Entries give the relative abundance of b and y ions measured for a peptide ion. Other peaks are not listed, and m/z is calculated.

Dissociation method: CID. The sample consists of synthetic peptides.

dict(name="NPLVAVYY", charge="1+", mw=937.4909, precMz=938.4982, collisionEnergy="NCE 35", peaks=[(325.187,40,"b(3)"),(424.255,100,"b(4)"),(495.293,260,"b(5)"),(594.361,710,"b(6)"),(614.318,20,"y(5)"),(757.424,1000,"b(7)"),(824.455,20,"y(7)")])

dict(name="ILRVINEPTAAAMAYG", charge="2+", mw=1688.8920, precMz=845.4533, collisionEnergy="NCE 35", peaks=[(310.140,30,"y(3)"),(383.277,50,"b(3)"),(441.180,40,"y(4)"),(482.345,20,"b(4)"),(512.217,40,"y(5)"),(583.254,30,"y(6)"),(589.848,40,"b(11)^2"),(595.429,80,"b(5)"),(625.367,130,"b(12)^2"),(654.292,30,"y(7)"),(690.887,220,"b(13)^2"),(709.472,100,"b(6)"),(726.406,840,"b(14)^2"),(732.369,20,"y(14)^2"),(755.339,10,"y(8)"),(788.911,20,"y(15)^2"),(807.937,1000,"b(15)^2"),(838.515,70,"b(7)"),(852.392,20,"y(9)"),(935.567,10,"b(8)"),(981.435,50,"y(10)"),(1036.615,40,"b(9)"),(1095.478,70,"y(11)"),(1107.652,130,"b(10)"),(1178.689,170,"b(11)"),(1208.562,40,"y(12)"),(1249.726,170,"b(12)"),(1307.630,20,"y(13)"),(1380.767,110,"b(13)"),(1451.804,60,"b(14)")])

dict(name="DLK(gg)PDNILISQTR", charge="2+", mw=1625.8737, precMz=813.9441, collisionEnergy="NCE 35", peaks=[(276.167,10,"y(2)"),(404.225,10,"y(3)"),(455.735,10,"b(7)^2"),(471.256,520,"b(3)"),(491.257,190,"y(4)"),(568.309,10,"b(4)"),(604.341,60,"y(5)"),(612.335,20,"b(10)^2"),(683.336,40,"b(5)"),(699.889,390,"y(11)^2"),(717.425,70,"y(6)"),(756.431,100,"y(12)^2"),(797.379,40,"b(6)"),(830.509,30,"y(7)"),(910.463,40,"b(7)"),(944.552,40,"y(8)"),(1023.547,20,"b(8)"),(1059.579,20,"y(9)"),(1136.631,90,"b(9)"),(1156.632,1000,"y(10)")])

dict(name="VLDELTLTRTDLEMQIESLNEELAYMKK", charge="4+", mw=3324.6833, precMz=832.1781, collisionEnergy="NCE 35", peaks=[(328.187,11,"b(3)"),(457.229,23,"b(4)"),(521.301,23,"b(9)^2"),(570.313,23,"b(5)"),(609.639,23,"y(15)^3"),(629.338,23,"b(11)^2"),(663.342,23,"y(11)^2"),(671.361,11,"b(6)"),(685.880,23,"b(12)^2"),(690.348,11,"y(17)^3"),(727.863,57,"y(12)^2"),(728.690,11,"y(18)^3"),(750.401,34,"b(13)^2"),(753.433,11,"y(6)"),(762.373,11,"y(19)^3"),(784.445,80,"b(7)"),(814.407,136,"y(20)^3"),(815.921,45,"b(14)^2"),(848.435,91,"y(14)^2"),(879.951,23,"b(15)^2"),(882.475,23,"y(7)"),(885.784,102,"y(22)^3"),(913.955,68,"y(15)^2"),(919.466,284,"y(23)^3"),(936.493,23,"b(16)^2"),(957.161,193,"y(24)^3"),(978.476,80,"y(16)^2"),(1000.175,159,"y(25)^3"),(1001.014,45,"b(17)^2"),(1035.018,45,"y(17)^2"),(1038.518,1000,"y(26)^3"),(1041.594,23,"b(9)"),(1076.212,170,"y(27)^3"),(1092.532,34,"y(18)^2"),(1125.561,11,"y(9)"),(1143.056,91,"y(19)^2")])

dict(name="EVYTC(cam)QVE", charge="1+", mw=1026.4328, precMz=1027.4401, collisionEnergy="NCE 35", peaks=[(375.187,30,"y(3)"),(493.229,10,"b(4)"),(535.218,70,"y(4)"),(636.266,140,"y(5)"),(653.260,60,"b(5)"),(781.319,270,"b(6)"),(799.329,220,"y(6)"),(880.387,1000,"b(7)")])

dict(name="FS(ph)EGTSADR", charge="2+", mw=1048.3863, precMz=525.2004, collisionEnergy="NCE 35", peaks=[(175.119,250,"y(1)"),(275.135,20,"y(5)^2"),(290.146,200,"y(2)"),(303.646,10,"y(6)^2"),(315.074,320,"b(2)"),(361.183,260,"y(3)"),(368.167,70,"y(7)^2"),(444.117,120,"b(3)"),(448.215,830,"y(4)"),(501.138,120,"b(4)"),(549.263,270,"y(5)"),(602.186,80,"b(5)"),(606.284,1000,"y(6)"),(689.218,10,"b(6)"),(735.327,620,"y(7)"),(760.255,20,"b(7)"),(875.282,120,"b(8)"),(902.325,140,"y(8)")])

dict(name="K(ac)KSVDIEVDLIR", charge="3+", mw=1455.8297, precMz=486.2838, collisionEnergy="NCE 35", peaks=[(175.119,60,"y(1)"),(201.147,30,"y(3)^2"),(243.158,20,"b(4)^2"),(288.203,200,"y(2)"),(299.208,60,"b(2)"),(300.671,30,"b(5)^2"),(308.195,330,"y(5)^2"),(357.213,240,"b(6)^2"),(372.716,110,"y(6)^2"),(386.240,10,"b(3)"),(401.287,250,"y(3)"),(421.735,1000,"b(7)^2"),(429.258,100,"y(7)^2"),(471.269,730,"b(8)^2"),(516.314,1000,"y(4)"),(528.782,250,"b(9)^2"),(585.324,130,"b(10)^2"),(600.335,170,"b(5)"),(615.382,690,"y(5)"),(641.866,70,"b(11)^2"),(713.419,200,"b(6)"),(744.425,270,"y(6)"),(842.462,340,"b(7)"),(857.509,10,"y(7)"),(1056.557,20,"b(9)")])

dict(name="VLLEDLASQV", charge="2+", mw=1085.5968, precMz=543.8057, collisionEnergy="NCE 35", peaks=[(213.160,80,"b(2)"),(246.145,90,"y(2)"),(326.244,50,"b(3)"),(333.177,470,"y(3)"),(404.214,360,"y(4)"),(455.286,180,"b(4)"),(517.298,90,"y(5)"),(570.313,80,"b(5)"),(632.325,130,"y(6)"),(683.397,570,"b(6)"),(754.435,1000,"b(7)"),(761.368,50,"y(7)"),(841.467,220,"b(8)"),(874.452,60,"y(8)"),(969.525,460,"b(9)")])

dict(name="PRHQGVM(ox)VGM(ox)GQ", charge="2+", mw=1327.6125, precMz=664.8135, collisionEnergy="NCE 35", peaks=[(254.161,428,"b(2)"),(391.220,286,"b(3)"),(408.155,286,"y(4)"),(489.751,143,"b(9)^2"),(507.223,286,"y(5)"),(519.279,571,"b(4)"),(563.268,857,"b(10)^2"),(576.300,143,"b(5)"),(591.779,1000,"b(11)^2"),(616.287,1000,"y(11)^2"),(654.259,571,"y(6)"),(675.369,714,"b(6)"),(753.327,143,"y(7)"),(810.348,286,"y(8)"),(822.404,428,"b(7)"),(921.472,1000,"b(8)"),(938.407,286,"y(9)"),(978.494,143,"b(9)"),(1075.466,428,"y(10)"),(1182.551,143,"b(11)")])

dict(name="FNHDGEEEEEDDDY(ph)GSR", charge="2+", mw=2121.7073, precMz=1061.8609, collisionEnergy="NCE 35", peaks=[(319.172,30,"y(3)"),(399.178,140,"b(3)"),(514.204,210,"b(4)"),(518.666,10,"y(8)^2"),(544.202,20,"b(9)^2"),(562.202,400,"y(4)"),(666.237,10,"b(11)^2"),(677.229,470,"y(5)"),(700.269,80,"b(6)"),(712.230,40,"y(11)^2"),(723.750,30,"b(12)^2"),(776.752,30,"y(12)^2"),(781.263,40,"b(13)^2"),(792.256,510,"y(6)"),(805.262,20,"y(13)^2"),(829.311,150,"b(7)"),(862.776,30,"y(14)^2"),(907.283,330,"y(7)"),(931.289,1000,"b(15)^2"),(958.354,280,"b(8)"),(988.327,200,"y(16)^2"),(1036.326,60,"y(8)"),(1087.396,240,"b(9)"),(1165.368,140,"y(9)"),(1216.439,170,"b(10)"),(1294.411,150,"y(10)"),(1331.466,370,"b(11)"),(1423.453,140,"y(11)"),(1446.493,290,"b(12)"),(1552.496,40,"y(12)"),(1561.520,190,"b(13)"),(1609.517,580,"y(13)"),(1724.544,310,"y(14)"),(1804.549,60,"b(14)"),(1861.603,40,"y(15)")])

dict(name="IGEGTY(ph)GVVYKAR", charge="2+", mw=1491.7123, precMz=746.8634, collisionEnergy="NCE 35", peaks=[(246.156,110,"y(2)"),(300.155,20,"b(3)"),(357.177,20,"b(4)"),(374.251,230,"y(3)"),(458.225,20,"b(5)"),(518.255,70,"y(8)^2"),(537.314,780,"y(4)"),(568.779,90,"y(9)^2"),(597.289,1000,"y(10)^2"),(636.383,640,"y(5)"),(661.811,140,"y(11)^2"),(690.321,750,"y(12)^2"),(701.254,40,"b(6)"),(735.451,60,"y(6)"),(792.473,430,"y(7)"),(857.344,80,"b(8)"),(956.412,110,"b(9)"),(1035.502,250,"y(8)"),(1119.476,50,"b(10)"),(1136.550,90,"y(9)"),(1193.571,110,"y(10)"),(1247.571,40,"b(11)"),(1318.608,30,"b(12)"),(1379.635,20,"y(12)")])

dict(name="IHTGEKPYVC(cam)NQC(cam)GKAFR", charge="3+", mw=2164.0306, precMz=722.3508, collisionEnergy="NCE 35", peaks=[(251.150,140,"b(2)"),(322.187,20,"y(2)"),(352.198,30,"b(3)"),(393.224,40,"y(3)"),(490.740,20,"y(8)^2"),(513.274,10,"b(9)^2"),(521.319,20,"y(4)"),(538.262,20,"b(5)"),(570.755,20,"y(9)^2"),(578.341,50,"y(5)"),(593.290,10,"b(10)^2"),(620.290,40,"y(10)^2"),(650.311,20,"b(11)^2"),(666.357,40,"b(6)"),(701.821,300,"y(11)^2"),(714.340,390,"b(12)^2"),(738.372,40,"y(6)"),(750.348,140,"y(12)^2"),(763.410,10,"b(7)"),(794.356,20,"b(13)^2"),(814.395,120,"y(13)^2"),(866.430,30,"y(7)"),(878.917,30,"y(14)^2"),(886.914,20,"b(15)^2"),(907.427,330,"y(15)^2"),(922.433,10,"b(16)^2"),(926.473,20,"b(8)"),(957.951,1000,"y(16)^2"),(980.473,30,"y(8)"),(995.967,30,"b(17)^2"),(1025.542,30,"b(9)"),(1026.481,20,"y(17)^2"),(1140.504,30,"y(9)"),(1499.688,20,"y(12)")])